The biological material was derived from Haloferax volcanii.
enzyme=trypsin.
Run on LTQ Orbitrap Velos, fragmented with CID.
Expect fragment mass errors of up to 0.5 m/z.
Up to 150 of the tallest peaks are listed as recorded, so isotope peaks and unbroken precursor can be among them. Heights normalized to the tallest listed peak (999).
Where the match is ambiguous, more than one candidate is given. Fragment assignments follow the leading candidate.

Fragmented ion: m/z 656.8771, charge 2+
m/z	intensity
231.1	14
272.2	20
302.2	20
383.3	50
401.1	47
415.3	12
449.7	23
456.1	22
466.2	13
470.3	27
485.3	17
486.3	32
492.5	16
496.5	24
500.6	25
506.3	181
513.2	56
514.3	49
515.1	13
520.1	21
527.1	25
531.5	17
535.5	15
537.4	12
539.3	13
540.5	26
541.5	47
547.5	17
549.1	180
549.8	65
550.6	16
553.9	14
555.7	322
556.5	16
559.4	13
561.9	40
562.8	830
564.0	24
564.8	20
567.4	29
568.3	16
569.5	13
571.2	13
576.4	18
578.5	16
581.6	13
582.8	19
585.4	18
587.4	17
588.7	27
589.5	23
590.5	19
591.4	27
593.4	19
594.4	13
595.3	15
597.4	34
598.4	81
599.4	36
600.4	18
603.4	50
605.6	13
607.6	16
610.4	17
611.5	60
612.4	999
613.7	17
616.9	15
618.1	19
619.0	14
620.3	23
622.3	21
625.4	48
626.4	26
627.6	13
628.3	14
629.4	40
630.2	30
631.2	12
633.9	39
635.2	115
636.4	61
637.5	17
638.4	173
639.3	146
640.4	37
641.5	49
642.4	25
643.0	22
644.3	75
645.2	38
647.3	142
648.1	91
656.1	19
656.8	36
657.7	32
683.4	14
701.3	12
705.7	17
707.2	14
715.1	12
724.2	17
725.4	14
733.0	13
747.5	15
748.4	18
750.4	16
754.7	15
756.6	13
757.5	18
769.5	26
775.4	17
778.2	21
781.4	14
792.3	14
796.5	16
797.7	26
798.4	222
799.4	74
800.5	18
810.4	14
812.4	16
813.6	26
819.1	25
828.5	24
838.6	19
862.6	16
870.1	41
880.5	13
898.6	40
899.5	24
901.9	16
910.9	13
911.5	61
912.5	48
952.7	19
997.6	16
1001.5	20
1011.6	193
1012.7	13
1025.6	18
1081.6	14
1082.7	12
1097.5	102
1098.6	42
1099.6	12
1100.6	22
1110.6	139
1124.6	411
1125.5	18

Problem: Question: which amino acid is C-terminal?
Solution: Alanine, i.e. A.

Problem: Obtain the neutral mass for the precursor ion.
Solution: M = (m/z − 1.00728) × 2 = 1311.740 Da.

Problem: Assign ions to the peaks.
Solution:
- 506.3: b9^2
- 562.8: b10^2
- 612.4: b11^2
- 622.3: b6-H2O
- 769.5: b7
- 898.6: b8
- 899.5: b8 13C
- 1011.6: b9
- 1012.7: b9 13C
- 1100.6: y10
- 1124.6: b10
- 1125.5: b10 13C

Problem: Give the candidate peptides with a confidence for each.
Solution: IVVDRGEELLVA
Certainty: 99%

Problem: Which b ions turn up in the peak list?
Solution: b7, b8, b9, b10 and b11.

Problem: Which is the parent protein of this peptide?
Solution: Large ribosomal subunit protein uL16 (rpl10e, A0A558GA80), residues 165 to 176.

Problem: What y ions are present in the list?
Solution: y10.